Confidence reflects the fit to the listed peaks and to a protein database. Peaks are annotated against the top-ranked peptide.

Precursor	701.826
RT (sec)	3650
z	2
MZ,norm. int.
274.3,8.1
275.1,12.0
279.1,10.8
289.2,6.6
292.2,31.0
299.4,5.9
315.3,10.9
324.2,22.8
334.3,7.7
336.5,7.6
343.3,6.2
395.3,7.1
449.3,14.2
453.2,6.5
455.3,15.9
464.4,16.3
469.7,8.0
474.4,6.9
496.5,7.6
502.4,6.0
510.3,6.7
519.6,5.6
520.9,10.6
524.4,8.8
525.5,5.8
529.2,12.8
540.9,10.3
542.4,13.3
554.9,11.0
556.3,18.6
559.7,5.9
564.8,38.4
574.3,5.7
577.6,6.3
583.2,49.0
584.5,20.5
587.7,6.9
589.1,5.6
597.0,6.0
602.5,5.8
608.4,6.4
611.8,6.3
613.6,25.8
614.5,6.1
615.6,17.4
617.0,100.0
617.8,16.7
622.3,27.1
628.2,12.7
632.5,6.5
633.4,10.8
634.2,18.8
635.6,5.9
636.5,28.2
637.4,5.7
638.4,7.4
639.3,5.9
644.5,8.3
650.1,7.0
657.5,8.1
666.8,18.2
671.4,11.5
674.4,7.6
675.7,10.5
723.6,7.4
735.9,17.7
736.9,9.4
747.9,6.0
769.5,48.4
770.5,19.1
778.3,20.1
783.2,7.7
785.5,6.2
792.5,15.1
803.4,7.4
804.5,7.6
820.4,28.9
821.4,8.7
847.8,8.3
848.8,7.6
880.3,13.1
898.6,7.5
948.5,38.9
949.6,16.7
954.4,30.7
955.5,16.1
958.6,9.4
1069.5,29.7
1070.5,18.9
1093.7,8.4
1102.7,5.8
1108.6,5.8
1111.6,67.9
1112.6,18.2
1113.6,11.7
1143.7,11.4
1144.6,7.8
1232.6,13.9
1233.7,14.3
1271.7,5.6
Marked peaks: y2 +C[Carbamidomethyl]L at 292.2 | y3 +Y at 455.3 | y4 +K at 583.2 | y5 +W at 769.5 | y7 +GQ at 954.4 | y8 +D at 1069.5 | y9 +Y at 1232.6 | y9^2 at 617.0 | b3 +AVY at 334.3 | b4 +D at 449.3 | b6 +GQ at 634.2 | b7 +W at 820.4 | b8 +K at 948.5 | b9 +Y at 1111.6 | b10 +C[Carbamidomethyl] at 1271.7 | b7-NH3 at 803.4 | y5 isotope at 770.5 | b7 isotope at 821.4 | b8 isotope at 949.6 | y7 isotope at 955.5 | y8 isotope at 1070.5 | b9 isotope at 1112.6
Peptide call: AVYDGQWKYC[Carbamidomethyl]L, very high
Modified residues: carbamidomethylation on C10
Elemental formula: C65H91N15O18S
Theoretical neutral mass: 1401.6387 Da
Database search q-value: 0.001
Precursor neutral mass: 1401.637 Da
Peptide ends: one end was not made by the enzyme
Order not shown by the fragments: A1-V2, G5-Q6

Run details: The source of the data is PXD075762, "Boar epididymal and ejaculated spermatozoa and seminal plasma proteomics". The sample under study is from Sus scrofa domesticus. SDS protein extraction, SDS-PAGE (4-20%) cut into 20 bands, in-gel digestion, C18 zip-tip cleanup; nanoLC (PepMap C18 50 cm, 90 min gradient) on LTQ Orbitrap Velos, positive DDA top-20 CID. Sample details: strain: Pietrain; material: epididymal spermatozoa; health: mature fertile; fraction: gel band 14; extract: SDS extraction, SDS-PAGE in-gel tryptic digest. Proteins were cut into peptides with trypsin. Fragment spectra were generated by CID and measured on LTQ Orbitrap Velos. The fragment scans are low resolution (about ±0.5 m/z).